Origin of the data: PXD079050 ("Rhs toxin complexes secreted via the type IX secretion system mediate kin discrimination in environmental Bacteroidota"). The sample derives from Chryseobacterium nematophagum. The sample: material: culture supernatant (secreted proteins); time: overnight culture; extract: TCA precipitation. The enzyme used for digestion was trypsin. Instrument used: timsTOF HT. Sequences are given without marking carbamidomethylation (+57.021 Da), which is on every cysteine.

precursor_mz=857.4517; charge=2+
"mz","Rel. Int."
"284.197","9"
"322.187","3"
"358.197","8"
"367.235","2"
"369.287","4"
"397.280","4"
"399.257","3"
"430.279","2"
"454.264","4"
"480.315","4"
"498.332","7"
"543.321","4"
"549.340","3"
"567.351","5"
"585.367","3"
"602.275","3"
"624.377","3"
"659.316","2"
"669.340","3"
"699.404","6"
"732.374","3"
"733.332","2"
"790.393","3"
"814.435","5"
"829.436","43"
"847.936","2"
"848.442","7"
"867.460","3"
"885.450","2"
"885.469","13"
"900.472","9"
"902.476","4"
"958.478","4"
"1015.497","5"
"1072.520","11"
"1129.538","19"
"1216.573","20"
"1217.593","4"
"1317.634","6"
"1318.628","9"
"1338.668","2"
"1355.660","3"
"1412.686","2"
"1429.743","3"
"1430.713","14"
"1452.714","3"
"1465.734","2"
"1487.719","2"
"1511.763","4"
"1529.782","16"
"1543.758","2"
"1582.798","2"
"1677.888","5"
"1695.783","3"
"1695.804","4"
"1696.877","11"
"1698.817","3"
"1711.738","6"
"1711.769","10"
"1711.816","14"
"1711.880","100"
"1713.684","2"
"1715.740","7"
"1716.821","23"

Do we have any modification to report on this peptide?
Modifications to report: none.

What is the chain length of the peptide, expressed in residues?
It contains 18 residues.

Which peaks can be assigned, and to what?
829.436 -> y8+, 1216.573 -> y13+, 1129.538 -> y12+, 1529.782 -> y16+, 1430.713 -> y15+, 885.469 -> b10+, 1072.520 -> y11+, 900.472 -> y9+, 1318.628 -> y14+ iso1, 284.197 -> b3+, 498.332 -> b5+, 848.442 -> precursor-H2O++, 1317.634 -> y14+, 699.404 -> b8+, 567.351 -> b6-H2O+, 814.435 -> b9+, 1015.497 -> y10+, 397.280 -> b4+, 369.287 -> a4+, 1511.763 -> y16-H2O+, 480.315 -> b5-H2O+, 1355.660 -> b15+, 867.460 -> b10-H2O+, 624.377 -> b7-H2O+, 732.374 -> y7+, 585.367 -> b6+, 1412.686 -> y15-H2O+, 1582.798 -> y17-H2O+, 659.316 -> y14++, 430.279 -> y4+

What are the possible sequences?
IAVLTSGGDAPGMNAALR 99%

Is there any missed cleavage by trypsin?
None.

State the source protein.
ATP-dependent 6-phosphofructokinase (pfkA, A0A3M7L7P1), residues 9 to 26.

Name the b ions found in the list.
b3, b4, b5, b6, b8, b9, b10 and b15.

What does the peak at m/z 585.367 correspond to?
The m/z 585.367 peak is b6+, meaning the first 6 residues (IAVLTS), charge 1+.